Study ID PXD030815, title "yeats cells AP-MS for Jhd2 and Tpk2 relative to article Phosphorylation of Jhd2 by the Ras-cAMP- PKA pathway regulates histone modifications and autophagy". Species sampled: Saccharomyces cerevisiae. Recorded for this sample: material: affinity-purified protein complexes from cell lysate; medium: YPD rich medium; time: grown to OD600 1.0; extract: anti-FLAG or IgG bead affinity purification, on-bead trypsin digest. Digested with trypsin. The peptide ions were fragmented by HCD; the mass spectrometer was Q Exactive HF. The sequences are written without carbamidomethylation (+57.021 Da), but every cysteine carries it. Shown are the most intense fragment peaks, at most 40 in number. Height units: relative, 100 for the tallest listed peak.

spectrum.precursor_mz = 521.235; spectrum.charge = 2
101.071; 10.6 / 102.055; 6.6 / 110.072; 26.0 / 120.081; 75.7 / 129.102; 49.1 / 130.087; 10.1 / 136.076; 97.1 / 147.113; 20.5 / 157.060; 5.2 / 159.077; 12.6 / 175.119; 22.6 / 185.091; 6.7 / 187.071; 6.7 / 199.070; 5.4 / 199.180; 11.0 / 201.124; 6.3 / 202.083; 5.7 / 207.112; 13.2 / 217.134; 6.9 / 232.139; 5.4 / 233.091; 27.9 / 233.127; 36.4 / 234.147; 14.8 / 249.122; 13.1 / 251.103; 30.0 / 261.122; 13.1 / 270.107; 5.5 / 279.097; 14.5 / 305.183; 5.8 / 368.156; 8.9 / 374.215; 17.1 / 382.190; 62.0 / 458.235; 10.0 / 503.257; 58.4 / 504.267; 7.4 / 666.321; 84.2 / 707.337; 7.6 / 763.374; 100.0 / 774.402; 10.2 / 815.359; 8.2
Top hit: YDPYEQAR, probability 99%
PTMs: none
Cleavages seen: 5 of 7
Protein match: Elongator complex protein 3 (ELP3, Q02908)
Protein positions: 151-158
Protein's organism: Saccharomyces cerevisiae
Order not fixed by the main ion series: Y1-D2, Q6-A7
Labelled peaks: 101.071 is immonium Q, 102.055 is immonium E, 136.076 is immonium Y, 175.119 is y1, 233.127 is internal PY-CO, 251.103 is a2, 261.122 is internal PY, 279.097 is b2, 374.215 is y3, 382.190 is y6²⁺, 503.257 is y4, 666.321 is y5, 763.374 is y6